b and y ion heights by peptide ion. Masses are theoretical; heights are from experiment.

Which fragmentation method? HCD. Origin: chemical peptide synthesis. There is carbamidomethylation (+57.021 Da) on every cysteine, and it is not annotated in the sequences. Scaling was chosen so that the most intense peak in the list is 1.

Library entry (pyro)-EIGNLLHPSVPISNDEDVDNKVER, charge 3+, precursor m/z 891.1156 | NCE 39
[175.12, 0.49] <y1>
[225.12, 0.09] <b2>
[282.14, 0.05] <b3>
[304.16, 0.12] <y2>
[396.19, 0.39] <b4>
[403.23, 0.18] <y3>
[509.27, 1.00] <b5>
[531.32, 0.09] <y4>
[552.27, 0.05] <y9^2+>
[622.36, 0.11] <b6>
[645.37, 0.55] <y5>
[759.41, 0.44] <b7>
[760.39, 0.39] <y6>
[815.39, 0.03] <y14^2+>
[856.47, 0.04] <b8>
[859.46, 0.25] <y7>
[943.50, 0.15] <b9>
[974.49, 0.22] <y8>
[1042.57, 0.21] <b10>
[1103.53, 0.16] <y9>
[1218.56, 0.07] <y10>
[1332.60, 0.04] <y11>
[1419.63, 0.16] <y12>
[1629.77, 0.07] <y14>

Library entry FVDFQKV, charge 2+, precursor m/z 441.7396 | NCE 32
[118.09, 0.09] <y1>
[246.18, 0.93] <y2>
[247.14, 0.31] <b2>
[362.17, 0.24] <b3>
[374.24, 0.17] <y3>
[509.24, 0.02] <b4>
[521.31, 0.28] <y4>
[636.34, 1.00] <y5>
[735.40, 0.27] <y6>

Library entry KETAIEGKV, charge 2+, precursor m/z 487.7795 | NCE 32
[118.09, 0.18] <y1>
[246.18, 0.32] <y2>
[258.14, 0.32] <b2>
[303.20, 0.73] <y3>
[430.23, 0.32] <b4>
[432.25, 0.41] <y4>
[543.31, 0.36] <b5>
[545.33, 0.27] <y5>
[616.37, 0.23] <y6>
[672.36, 0.45] <b6>
[717.41, 1.00] <y7>
[729.38, 0.50] <b7>
[846.46, 0.59] <y8>
[857.47, 0.23] <b8>

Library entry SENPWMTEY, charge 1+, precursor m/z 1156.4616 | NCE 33
[182.08, 0.04] <y1>
[217.08, 0.51] <b2>
[311.12, 0.08] <y2>
[331.12, 1.00] <b3>
[412.17, 0.12] <y3>
[428.18, 0.88] <b4>
[543.21, 0.20] <y4>
[614.26, 0.61] <b5>
[729.29, 0.06] <y5>
[745.30, 0.47] <b6>
[826.34, 0.62] <y6>
[846.35, 0.20] <b7>
[975.39, 0.05] <b8>

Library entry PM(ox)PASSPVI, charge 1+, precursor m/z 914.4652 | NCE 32
[231.17, 0.02] <y2>
[245.10, 1.00] <b2>
[328.22, 0.36] <y3>
[342.15, 0.04] <b3>
[413.19, 0.34] <b4>
[415.26, 0.10] <y4>
[500.22, 0.14] <b5>
[502.29, 0.03] <y5>
[587.25, 0.19] <b6>
[670.38, 0.74] <y7>
[783.37, 0.05] <b8>

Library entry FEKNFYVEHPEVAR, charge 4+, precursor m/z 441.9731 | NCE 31
[175.12, 0.07] <y1>
[246.16, 0.03] <y2>
[260.13, 0.01] <b4^2+>
[277.12, 0.16] <b2>
[286.16, 0.21] <y5^2+>
[312.83, 0.01] <y8^3+>
[345.22, 0.07] <y3>
[354.69, 0.31] <y6^2+>
[419.21, 0.17] <y7^2+>
[468.75, 0.43] <y8^2+>
[474.27, 0.08] <y4>
[496.92, 0.03] <y12^3+>
[519.26, 0.08] <b4>
[550.28, 0.39] <y9^2+>
[571.32, 1.00] <y5>
[623.81, 0.20] <y10^2+>
[666.32, 0.04] <b5>
[708.38, 0.17] <y6>
[829.39, 0.01] <b6>
[837.42, 0.12] <y7>
[936.49, 0.05] <y8>
[1099.55, 0.01] <y9>

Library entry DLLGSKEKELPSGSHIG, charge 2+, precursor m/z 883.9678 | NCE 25
[229.12, 0.06] <b2>
[326.18, 0.08] <y3>
[342.20, 0.02] <b3>
[399.22, 0.03] <b4>
[413.21, 0.01] <y4>
[470.24, 0.02] <y5>
[486.26, 0.02] <b5>
[641.34, 0.03] <y12^2+>
[654.32, 0.33] <y7>
[684.86, 0.04] <y13^2+>
[713.37, 0.16] <y14^2+>
[743.39, 0.06] <b7>
[767.40, 0.11] <y8>
[769.91, 0.16] <y15^2+>
[789.91, 0.55] <b15^2+>
[826.45, 0.20] <y16^2+>
[846.45, 1.00] <b16^2+>
[871.49, 0.05] <b8>
[896.45, 0.06] <y9>
[1000.53, 0.06] <b9>
[1024.54, 0.06] <y10>
[1113.61, 0.21] <b10>
[1153.58, 0.04] <y11>
[1281.68, 0.02] <y12>
[1425.73, 0.02] <y14>
[1441.75, 0.03] <b14>

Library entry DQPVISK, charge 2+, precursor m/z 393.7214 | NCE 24
[147.11, 0.02] <y1>
[234.14, 0.10] <y2>
[244.09, 0.34] <b2>
[272.18, 0.07] <y5^2+>
[347.23, 0.13] <y3>
[446.30, 0.03] <y4>
[543.35, 1.00] <y5>

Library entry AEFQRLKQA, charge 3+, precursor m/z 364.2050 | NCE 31
[201.09, 1.00] <b2>
[218.11, 0.24] <y2>
[346.21, 0.08] <y3>
[372.23, 0.07] <y6^2+>
[437.25, 0.21] <b7^2+>
[445.76, 0.20] <y7^2+>
[501.28, 0.07] <b8^2+>
[615.39, 0.21] <y5>
[632.32, 0.03] <b5>
[743.45, 0.41] <y6>
[873.49, 0.05] <b7>
[890.52, 0.05] <y7>

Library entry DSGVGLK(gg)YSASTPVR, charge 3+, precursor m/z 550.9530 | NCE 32
[175.12, 0.18] <y1>
[186.12, 0.06] <y3^2+>
[203.07, 0.14] <b2>
[260.09, 0.21] <b3>
[359.16, 0.13] <b4>
[371.24, 0.59] <y3>
[416.18, 0.06] <b5>
[472.29, 0.28] <y4>
[529.26, 0.07] <b6>
[559.32, 0.92] <y5>
[561.80, 0.12] <y9^2+>
[618.34, 0.06] <y10^2+>
[630.36, 0.63] <y6>
[646.85, 0.11] <y11^2+>
[717.39, 1.00] <y7>
[724.90, 0.05] <y13^2+>
[771.40, 0.10] <b7>
[880.45, 0.83] <y8>
[934.46, 0.05] <b8>
[1122.59, 0.13] <y9>